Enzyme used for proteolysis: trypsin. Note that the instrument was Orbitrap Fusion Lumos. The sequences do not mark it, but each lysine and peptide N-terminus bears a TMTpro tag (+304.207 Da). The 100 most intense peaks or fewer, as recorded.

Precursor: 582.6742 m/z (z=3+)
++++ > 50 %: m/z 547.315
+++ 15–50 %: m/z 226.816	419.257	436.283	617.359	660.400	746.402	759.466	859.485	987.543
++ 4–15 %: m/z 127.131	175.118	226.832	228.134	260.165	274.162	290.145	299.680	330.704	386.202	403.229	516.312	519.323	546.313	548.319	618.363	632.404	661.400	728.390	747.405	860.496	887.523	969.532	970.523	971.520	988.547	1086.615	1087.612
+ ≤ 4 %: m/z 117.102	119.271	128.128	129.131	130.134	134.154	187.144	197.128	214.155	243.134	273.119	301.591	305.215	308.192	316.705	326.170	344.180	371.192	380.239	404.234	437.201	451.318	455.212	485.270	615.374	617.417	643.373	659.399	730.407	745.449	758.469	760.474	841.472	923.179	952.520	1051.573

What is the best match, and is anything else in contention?
NQIVQLETILDR
Chance of being right: 99%

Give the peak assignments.
127.131 tag reporter; 128.128 tag reporter; 129.131 tag reporter; 130.134 tag reporter; 134.154 tag reporter; 175.118 y1; 228.134 internal VQ; 243.134 internal LE; 273.119 y2-NH3; 290.145 y2; 305.215 intact tag; 326.170 internal LET-H2O; 344.180 internal LET; 371.192 internal QLE; 386.202 y3-NH3; 403.229 y3; 404.234 y3 isotope; 419.257 b1; 485.270 y8-H2O++; 516.312 y4; 519.323 a2; 547.315 b2; 548.319 b2 isotope; 617.359 y5; 618.363 y5 isotope; 632.404 a3; 643.373 b3-NH3; 660.400 b3; 661.400 b3 isotope; 728.390 y6-H2O; 746.402 y6; 747.405 y6 isotope; 759.466 b4; 760.474 b4 isotope; 841.472 y7-H2O; 859.485 y7; 860.496 y7 isotope; 887.523 b5; 969.532 y8-H2O; 970.523 y8-NH3; 971.520 y8-NH3 isotope; 987.543 y8; 988.547 y8 isotope; 1086.615 y9; 1087.612 y9 isotope

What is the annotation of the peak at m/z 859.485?
The ion y7 gives the peak at m/z 859.485; it corresponds to the last 7 residues (LETILDR), charge 1+.

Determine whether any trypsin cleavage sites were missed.
The peptide contains none.

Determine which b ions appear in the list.
b1, b2, b3, b4 and b5.